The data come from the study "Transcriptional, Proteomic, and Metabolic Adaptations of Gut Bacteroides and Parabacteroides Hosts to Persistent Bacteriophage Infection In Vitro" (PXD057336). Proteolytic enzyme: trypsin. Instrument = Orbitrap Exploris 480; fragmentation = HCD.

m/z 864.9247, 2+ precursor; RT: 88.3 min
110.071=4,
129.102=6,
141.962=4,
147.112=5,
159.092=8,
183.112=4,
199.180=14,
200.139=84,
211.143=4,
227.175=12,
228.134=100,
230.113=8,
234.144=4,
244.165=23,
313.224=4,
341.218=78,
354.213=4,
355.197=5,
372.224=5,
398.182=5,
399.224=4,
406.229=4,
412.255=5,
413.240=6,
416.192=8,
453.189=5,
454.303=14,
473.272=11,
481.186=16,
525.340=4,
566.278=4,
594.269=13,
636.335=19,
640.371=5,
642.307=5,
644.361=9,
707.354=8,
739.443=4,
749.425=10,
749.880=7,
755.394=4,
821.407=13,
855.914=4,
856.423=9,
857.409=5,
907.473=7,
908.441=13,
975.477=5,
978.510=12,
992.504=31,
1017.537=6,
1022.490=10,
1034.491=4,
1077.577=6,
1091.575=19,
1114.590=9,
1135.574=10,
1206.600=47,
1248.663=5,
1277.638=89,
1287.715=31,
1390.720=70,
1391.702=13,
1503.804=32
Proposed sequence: C(+39.99)LSHLLNSPGNFTASK 0.35
Precursor neutral mass: 1727.835 Da
Interpreted peaks:
110.071=4 (immonium H),
129.102=6 (y(1)-H2O),
141.962=4 (?),
147.112=5 (y(1)),
159.092=8 (?),
183.112=4 (?),
199.180=14 (?),
200.139=84 (?),
211.143=4 (?),
227.175=12 (?),
228.134=100 (?),
230.113=8 (?),
234.144=4 (y(2)),
244.165=23 (?),
313.224=4 (?),
341.218=78 (?),
354.213=4 (?),
355.197=5 (?),
372.224=5 (?),
398.182=5 (?),
399.224=4 (?),
406.229=4 (y(4)),
412.255=5 (?),
413.240=6 (?),
416.192=8 (?),
453.189=5 (a(4)),
454.303=14 (?),
473.272=11 (?),
481.186=16 (b(4)),
525.340=4 (?),
566.278=4 (a(5)),
594.269=13 (b(5)),
636.335=19 (?),
640.371=5 (?),
642.307=5 (?),
644.361=9 (?),
707.354=8 (b(6)),
739.443=4 (?),
749.425=10 (?),
749.880=7 (?),
755.394=4 (?),
821.407=13 (?),
855.914=4 (prec-H2O(2+)),
856.423=9 (?),
857.409=5 (?),
907.473=7 (?),
908.441=13 (?),
975.477=5 (?),
978.510=12 (?),
992.504=31 (?),
1017.537=6 (?),
1022.490=10 (y(10)),
1034.491=4 (?),
1077.577=6 (?),
1091.575=19 (?),
1114.590=9 (?),
1135.574=10 (y(11)),
1206.600=47 (?),
1248.663=5 (y(12)),
1277.638=89 (?),
1287.715=31 (?),
1390.720=70 (?),
1391.702=13 (?),
1503.804=32 (?)